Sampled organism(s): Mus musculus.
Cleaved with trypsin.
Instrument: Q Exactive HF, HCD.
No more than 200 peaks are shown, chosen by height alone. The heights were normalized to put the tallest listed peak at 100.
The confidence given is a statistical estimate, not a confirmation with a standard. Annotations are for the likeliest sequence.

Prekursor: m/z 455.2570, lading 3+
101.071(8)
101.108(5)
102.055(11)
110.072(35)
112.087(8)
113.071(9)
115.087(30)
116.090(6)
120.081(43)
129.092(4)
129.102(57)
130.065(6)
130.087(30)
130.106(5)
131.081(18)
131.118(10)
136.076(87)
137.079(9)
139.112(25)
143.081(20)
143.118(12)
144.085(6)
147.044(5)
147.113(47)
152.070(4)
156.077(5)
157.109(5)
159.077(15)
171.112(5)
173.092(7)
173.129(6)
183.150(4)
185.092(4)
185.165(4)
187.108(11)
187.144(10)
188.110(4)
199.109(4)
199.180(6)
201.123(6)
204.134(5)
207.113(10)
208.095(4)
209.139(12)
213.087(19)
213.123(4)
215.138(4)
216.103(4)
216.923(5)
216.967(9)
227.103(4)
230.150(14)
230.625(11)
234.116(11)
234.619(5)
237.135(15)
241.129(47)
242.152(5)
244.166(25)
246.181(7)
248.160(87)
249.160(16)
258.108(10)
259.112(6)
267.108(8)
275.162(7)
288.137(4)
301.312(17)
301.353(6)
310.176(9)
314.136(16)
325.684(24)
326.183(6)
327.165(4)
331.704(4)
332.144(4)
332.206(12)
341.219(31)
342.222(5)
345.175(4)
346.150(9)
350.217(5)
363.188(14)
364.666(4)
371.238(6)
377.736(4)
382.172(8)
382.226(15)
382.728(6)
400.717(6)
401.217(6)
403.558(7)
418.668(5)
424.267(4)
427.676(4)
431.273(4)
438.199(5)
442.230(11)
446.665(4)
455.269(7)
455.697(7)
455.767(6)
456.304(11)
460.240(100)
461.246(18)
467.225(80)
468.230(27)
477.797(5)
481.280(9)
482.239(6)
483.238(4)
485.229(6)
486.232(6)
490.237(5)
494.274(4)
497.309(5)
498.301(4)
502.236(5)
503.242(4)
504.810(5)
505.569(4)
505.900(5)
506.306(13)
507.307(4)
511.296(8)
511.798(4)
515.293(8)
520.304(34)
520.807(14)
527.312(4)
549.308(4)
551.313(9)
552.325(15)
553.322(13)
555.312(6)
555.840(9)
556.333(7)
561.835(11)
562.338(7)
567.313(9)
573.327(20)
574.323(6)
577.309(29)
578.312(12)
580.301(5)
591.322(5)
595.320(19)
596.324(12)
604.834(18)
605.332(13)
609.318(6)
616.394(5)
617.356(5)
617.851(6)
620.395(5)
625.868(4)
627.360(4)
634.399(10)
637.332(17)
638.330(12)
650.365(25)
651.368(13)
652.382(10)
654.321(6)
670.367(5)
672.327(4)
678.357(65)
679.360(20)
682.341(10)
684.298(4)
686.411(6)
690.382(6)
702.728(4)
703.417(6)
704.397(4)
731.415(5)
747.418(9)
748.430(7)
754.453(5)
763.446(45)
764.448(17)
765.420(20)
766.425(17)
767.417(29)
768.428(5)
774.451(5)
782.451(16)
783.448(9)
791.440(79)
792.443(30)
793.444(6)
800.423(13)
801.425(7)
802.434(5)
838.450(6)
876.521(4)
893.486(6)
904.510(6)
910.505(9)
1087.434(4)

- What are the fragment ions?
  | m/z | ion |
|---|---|
| 147.113 | y1 |
| 248.160 | y2 |
| 363.188 | y3 |
| 460.240 | y4 |
| 230.625 | y4²⁺ |
| 573.327 | y5 |
| 686.411 | y6 |
| 215.138 | b2 |
| 371.238 | b3 |
| 515.293 | b5 |
| 678.357 | b6 |
| 791.440 | b7 |
| 904.510 | b8 |
| 129.102 | y1-H2O |
| 130.087 | y1-NH3 |
| 230.150 | y2-H2O |
| 345.175 | y3-H2O |
| 173.092 | y3-H2O²⁺ |
| 442.230 | y4-H2O |
| 555.312 | y5-H2O |
| 187.144 | a2 |
| 650.365 | a6 |
| 763.446 | a7 |
| 314.136 | internal-PDT |
| 101.108 | immonium K |
| 112.087 | immonium R-NH3 |
| 136.076 | immonium Y |
| 130.106 | y1-H2O+i |
| 137.079 | immonium Y+i |
| 461.246 | y4+i |
| 651.368 | a6+i |
| 679.360 | b6+i |
| 764.448 | a7+i |
| 792.443 | b7+i |
| 793.444 | b7+2i |

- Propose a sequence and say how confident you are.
  TLRSGYLLPDTK
Probability: 99%

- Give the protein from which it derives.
  Endoplasmin (Hsp90b1, P08113), residues 722 to 733.